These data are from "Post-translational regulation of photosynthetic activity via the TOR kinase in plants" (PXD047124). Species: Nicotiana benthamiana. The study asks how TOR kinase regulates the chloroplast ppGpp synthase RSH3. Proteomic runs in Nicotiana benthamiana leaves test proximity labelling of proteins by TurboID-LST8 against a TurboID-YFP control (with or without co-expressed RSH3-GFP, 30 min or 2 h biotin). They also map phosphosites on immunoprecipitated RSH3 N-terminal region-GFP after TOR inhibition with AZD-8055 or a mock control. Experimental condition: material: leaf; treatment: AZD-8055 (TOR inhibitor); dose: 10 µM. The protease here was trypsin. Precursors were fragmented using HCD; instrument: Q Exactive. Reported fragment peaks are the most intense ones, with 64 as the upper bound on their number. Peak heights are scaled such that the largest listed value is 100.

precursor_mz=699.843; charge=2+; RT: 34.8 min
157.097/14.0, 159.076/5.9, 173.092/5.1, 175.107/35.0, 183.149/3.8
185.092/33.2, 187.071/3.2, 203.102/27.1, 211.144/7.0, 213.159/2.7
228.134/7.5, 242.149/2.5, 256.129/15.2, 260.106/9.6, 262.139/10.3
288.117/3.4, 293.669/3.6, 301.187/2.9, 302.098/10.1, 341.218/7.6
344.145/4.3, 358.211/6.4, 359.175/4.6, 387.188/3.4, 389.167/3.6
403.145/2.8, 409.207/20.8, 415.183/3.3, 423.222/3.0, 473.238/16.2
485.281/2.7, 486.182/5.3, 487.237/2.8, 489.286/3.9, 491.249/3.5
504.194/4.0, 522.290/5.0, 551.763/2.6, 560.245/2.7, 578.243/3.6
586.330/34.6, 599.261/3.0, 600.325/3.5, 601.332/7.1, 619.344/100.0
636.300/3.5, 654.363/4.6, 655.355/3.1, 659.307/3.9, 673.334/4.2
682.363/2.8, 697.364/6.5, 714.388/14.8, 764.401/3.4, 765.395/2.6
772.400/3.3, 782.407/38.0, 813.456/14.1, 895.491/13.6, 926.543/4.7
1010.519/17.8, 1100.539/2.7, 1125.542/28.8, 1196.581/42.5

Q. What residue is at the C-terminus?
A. The residue is lysine (K).

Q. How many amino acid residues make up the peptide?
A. Number of residues: 12.

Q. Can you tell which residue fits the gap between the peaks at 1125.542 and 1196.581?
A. Observed difference: 71.039. Matching residue: alanine (A). Residue mass: 71.037.

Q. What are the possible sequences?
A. TTADDLYPLFDK, 0.99

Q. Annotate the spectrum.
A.
m/z 159.076: int(AD-CO)
m/z 173.092: int(TA)
m/z 175.107: a2
m/z 183.149: int(PL-CO)
m/z 185.092: b2-H2O
m/z 187.071: int(AD)
m/z 203.102: b2
m/z 211.144: int(PL)
m/z 256.129: b3-H2O
m/z 262.139: y2
m/z 288.117: int(TAD)
m/z 302.098: int(ADD)
m/z 344.145: int(DDL)
m/z 358.211: int(PLF)
m/z 389.167: b4
m/z 403.145: int(TADD)
m/z 409.207: y3
m/z 415.183: int(ADDL)
m/z 473.238: int(PLFD)
m/z 486.182: b5-H2O
m/z 504.194: b5
m/z 522.290: y4
m/z 599.261: b6-H2O
m/z 601.332: y5-H2O
m/z 619.344: y5
m/z 764.401: y6-H2O
m/z 782.407: y6
m/z 895.491: y7
m/z 1010.519: y8
m/z 1125.542: y9
m/z 1196.581: y10

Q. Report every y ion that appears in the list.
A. y2, y3, y4, y5, y6, y7, y8, y9 and y10.

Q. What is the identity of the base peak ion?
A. m/z 619.344 corresponds to y5, i.e. the last 5 residues (PLFDK), charge 1+.

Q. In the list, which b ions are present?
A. b2, b4 and b5.